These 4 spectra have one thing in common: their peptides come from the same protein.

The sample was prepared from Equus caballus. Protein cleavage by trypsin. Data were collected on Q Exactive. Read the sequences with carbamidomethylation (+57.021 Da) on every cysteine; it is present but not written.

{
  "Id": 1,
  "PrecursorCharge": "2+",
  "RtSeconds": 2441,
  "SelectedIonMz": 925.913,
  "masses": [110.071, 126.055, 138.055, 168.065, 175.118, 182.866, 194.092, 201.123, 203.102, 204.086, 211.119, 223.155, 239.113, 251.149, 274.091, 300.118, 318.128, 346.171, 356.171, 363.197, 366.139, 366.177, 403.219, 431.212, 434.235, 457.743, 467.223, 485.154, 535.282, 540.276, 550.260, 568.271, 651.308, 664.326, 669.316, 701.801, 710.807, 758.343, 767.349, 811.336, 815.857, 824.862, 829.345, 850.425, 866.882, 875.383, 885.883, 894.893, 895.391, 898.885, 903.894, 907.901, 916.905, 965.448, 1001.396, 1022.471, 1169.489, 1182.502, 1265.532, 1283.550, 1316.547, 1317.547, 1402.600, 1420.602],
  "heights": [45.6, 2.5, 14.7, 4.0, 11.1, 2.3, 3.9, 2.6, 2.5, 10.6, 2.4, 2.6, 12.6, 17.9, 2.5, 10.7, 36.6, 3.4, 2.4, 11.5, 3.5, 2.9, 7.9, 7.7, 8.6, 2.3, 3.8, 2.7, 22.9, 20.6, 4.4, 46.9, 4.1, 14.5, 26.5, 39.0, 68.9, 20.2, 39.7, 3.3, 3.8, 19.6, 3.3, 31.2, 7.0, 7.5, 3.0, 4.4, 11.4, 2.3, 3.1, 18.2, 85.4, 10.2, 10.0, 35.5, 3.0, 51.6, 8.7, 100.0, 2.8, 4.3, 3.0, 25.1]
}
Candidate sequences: {"TTDLHTCGDSVETASTR": "confident, 99%"}
Assigned peaks:
m/z 110.071: immonium H
m/z 175.118: y1
m/z 203.102: b2
m/z 211.119: int. HT-CO
m/z 223.155: int. LH-CO
m/z 239.113: int. HT
m/z 251.149: int. LH
m/z 300.118: b3-H2O
m/z 318.128: b3
m/z 346.171: y3-NH3
m/z 363.197: y3
m/z 366.177: int. DLH
m/z 403.219: a4
m/z 431.212: b4
m/z 434.235: y4
m/z 467.223: int. TDLH
m/z 535.282: y5
m/z 540.276: a5
m/z 550.260: b5-H2O
m/z 568.271: b5
m/z 651.308: b6-H2O
m/z 664.326: y6
m/z 669.316: b6
m/z 701.801: y13-H2O^2
m/z 710.807: y13^2
m/z 758.343: y14-H2O^2
m/z 767.349: y14^2
m/z 811.336: b7-H2O
m/z 815.857: y15-H2O^2
m/z 824.862: y15^2
m/z 829.345: b7
m/z 850.425: y8
m/z 875.383: y16^2
m/z 916.905: precursor-H2O^2
m/z 965.448: y9
m/z 1001.396: b9
m/z 1022.471: y10
m/z 1169.489: b11-H2O
m/z 1182.502: y11
m/z 1265.532: y12-H2O
m/z 1283.550: y12
m/z 1316.547: b12
m/z 1317.547: b12 13C
m/z 1402.600: y13-H2O
m/z 1420.602: y13

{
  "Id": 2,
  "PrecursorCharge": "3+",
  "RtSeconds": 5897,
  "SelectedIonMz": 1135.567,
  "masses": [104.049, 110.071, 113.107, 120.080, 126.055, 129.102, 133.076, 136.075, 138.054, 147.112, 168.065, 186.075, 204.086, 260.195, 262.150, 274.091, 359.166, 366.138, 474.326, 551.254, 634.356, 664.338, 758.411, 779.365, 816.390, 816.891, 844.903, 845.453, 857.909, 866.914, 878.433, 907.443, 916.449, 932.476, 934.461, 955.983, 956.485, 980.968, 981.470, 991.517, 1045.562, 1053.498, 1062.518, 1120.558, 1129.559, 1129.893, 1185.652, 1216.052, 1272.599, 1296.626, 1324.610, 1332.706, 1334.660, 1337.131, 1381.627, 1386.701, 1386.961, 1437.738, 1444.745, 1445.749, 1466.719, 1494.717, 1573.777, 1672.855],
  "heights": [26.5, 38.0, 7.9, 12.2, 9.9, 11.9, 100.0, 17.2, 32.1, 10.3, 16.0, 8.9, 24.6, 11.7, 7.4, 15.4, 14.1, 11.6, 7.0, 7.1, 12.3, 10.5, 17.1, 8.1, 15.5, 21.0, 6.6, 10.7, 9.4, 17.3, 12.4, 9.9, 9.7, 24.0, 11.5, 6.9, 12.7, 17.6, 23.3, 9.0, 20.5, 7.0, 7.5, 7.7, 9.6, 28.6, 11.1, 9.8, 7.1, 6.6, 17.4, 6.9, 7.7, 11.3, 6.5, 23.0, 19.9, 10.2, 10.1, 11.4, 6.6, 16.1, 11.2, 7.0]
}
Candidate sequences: {"RSDEVYALGAFDGLHTVEGSYYLQVCTLLK": "confident, 99%"}
Assigned peaks:
m/z 110.071: immonium H
m/z 120.080: immonium F
m/z 129.102: y1-H2O
m/z 136.075: immonium Y
m/z 147.112: y1
m/z 260.195: y2
m/z 359.166: b3
m/z 474.326: y4
m/z 634.356: y5
m/z 816.390: b15^2
m/z 816.891: b15^2 13C
m/z 857.909: b16-H2O^2
m/z 866.914: b16^2
m/z 907.443: b17-H2O^2
m/z 916.449: b17^2
m/z 934.461: b8
m/z 955.983: y16^2
m/z 956.485: y16^2 13C
m/z 980.968: b18^2
m/z 981.470: b18^2 13C
m/z 1062.518: b10
m/z 1129.559: precursor-H2O^3
m/z 1129.893: precursor-NH3^3
m/z 1216.052: b22^2
m/z 1272.599: b23^2
m/z 1324.610: b12
m/z 1381.627: b13
m/z 1444.745: y12
m/z 1445.749: y12 13C
m/z 1466.719: a14
m/z 1494.717: b14
m/z 1573.777: y13
m/z 1672.855: y14

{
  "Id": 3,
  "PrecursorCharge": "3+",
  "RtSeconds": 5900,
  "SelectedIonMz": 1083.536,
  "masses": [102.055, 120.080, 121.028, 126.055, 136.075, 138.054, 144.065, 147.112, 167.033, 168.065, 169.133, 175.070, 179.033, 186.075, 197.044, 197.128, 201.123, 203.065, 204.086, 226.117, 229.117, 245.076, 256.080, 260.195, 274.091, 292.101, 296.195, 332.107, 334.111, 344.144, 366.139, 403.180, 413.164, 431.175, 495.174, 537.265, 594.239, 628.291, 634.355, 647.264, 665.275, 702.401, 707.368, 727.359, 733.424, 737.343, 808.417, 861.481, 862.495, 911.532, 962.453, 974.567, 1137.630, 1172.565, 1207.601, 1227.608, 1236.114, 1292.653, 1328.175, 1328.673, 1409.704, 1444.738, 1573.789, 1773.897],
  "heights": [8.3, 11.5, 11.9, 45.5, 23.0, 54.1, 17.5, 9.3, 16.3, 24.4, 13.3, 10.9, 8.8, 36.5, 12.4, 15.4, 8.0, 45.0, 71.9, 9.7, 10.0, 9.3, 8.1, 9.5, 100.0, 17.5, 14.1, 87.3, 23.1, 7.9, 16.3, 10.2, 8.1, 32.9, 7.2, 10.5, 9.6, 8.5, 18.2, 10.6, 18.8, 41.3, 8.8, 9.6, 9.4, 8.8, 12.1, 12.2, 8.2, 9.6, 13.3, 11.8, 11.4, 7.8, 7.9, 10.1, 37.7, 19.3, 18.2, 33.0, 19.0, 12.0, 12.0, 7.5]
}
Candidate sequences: {"SDEVYALGAFDGLHTVEGSYYLQVCTLLK": "confident, 99%"}
Assigned peaks:
m/z 102.055: immonium E
m/z 120.080: immonium F
m/z 136.075: immonium Y
m/z 147.112: y1
m/z 175.070: a2
m/z 203.065: b2
m/z 260.195: y2
m/z 332.107: b3
m/z 344.144: int. DEV
m/z 403.180: a4
m/z 413.164: b4-H2O
m/z 431.175: b4
m/z 594.239: b5
m/z 634.355: y5
m/z 647.264: b6-H2O
m/z 665.275: b6
m/z 733.424: y6
m/z 861.481: y7
m/z 974.567: y8
m/z 1137.630: y9
m/z 1207.601: y21^2
m/z 1227.608: y22-NH3^2
m/z 1236.114: y22^2
m/z 1292.653: y23^2
m/z 1328.175: y24^2
m/z 1328.673: y24^2 13C
m/z 1409.704: y25^2
m/z 1444.738: y12
m/z 1573.789: y13
m/z 1773.897: y15

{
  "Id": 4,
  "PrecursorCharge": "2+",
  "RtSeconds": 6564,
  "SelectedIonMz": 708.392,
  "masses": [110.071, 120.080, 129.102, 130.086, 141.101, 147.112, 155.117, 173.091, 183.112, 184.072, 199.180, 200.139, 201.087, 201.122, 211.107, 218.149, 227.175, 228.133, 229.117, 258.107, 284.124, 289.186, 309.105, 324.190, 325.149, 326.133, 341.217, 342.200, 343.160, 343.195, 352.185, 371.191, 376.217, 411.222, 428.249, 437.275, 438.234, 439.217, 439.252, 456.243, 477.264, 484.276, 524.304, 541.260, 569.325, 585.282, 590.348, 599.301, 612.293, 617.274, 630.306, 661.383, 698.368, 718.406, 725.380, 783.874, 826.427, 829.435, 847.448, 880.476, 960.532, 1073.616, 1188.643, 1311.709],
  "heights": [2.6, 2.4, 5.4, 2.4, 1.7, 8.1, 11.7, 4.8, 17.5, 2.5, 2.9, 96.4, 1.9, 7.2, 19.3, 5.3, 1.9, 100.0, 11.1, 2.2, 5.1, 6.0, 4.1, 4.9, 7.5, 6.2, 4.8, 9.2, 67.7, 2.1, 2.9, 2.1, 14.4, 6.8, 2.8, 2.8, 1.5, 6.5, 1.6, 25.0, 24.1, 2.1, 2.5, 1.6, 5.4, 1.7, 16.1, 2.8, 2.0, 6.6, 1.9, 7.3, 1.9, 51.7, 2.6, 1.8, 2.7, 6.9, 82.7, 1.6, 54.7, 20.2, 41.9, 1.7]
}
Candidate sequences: {"NLDLLEGAITSAAK": "confident, 99%"}
Assigned peaks:
m/z 129.102: y1-H2O
m/z 130.086: y1-NH3
m/z 147.112: y1
m/z 199.180: int. LL-CO
m/z 200.139: a2
m/z 201.122: y2-NH3
m/z 211.107: b2-NH3
m/z 218.149: y2
m/z 227.175: int. LL
m/z 228.133: b2
m/z 229.117: int. LD
m/z 258.107: int. EGA
m/z 289.186: y3
m/z 325.149: b3-H2O
m/z 326.133: b3-NH3
m/z 342.200: int. LDL
m/z 343.160: b3
m/z 343.195: int. GAIT
m/z 371.191: int. LEGA
m/z 376.217: y4
m/z 428.249: a4
m/z 438.234: b4-H2O
m/z 439.217: b4-NH3
m/z 456.243: b4
m/z 477.264: y5
m/z 569.325: b5
m/z 590.348: y6
m/z 661.383: y7
m/z 698.368: b6
m/z 718.406: y8
m/z 826.427: b8
m/z 829.435: y9-H2O
m/z 847.448: y9
m/z 960.532: y10
m/z 1073.616: y11
m/z 1188.643: y12

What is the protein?
Pantetheinase (VNN1, F6Z129).

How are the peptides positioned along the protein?
NLDLLEGAITSAAK (57-70), RSDEVYALGAFDGLHTVEGSYYLQVCTLLK (374-403), SDEVYALGAFDGLHTVEGSYYLQVCTLLK (375-403), TTDLHTCGDSVETASTR (406-422).

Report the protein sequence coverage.
61/516 residues (12%).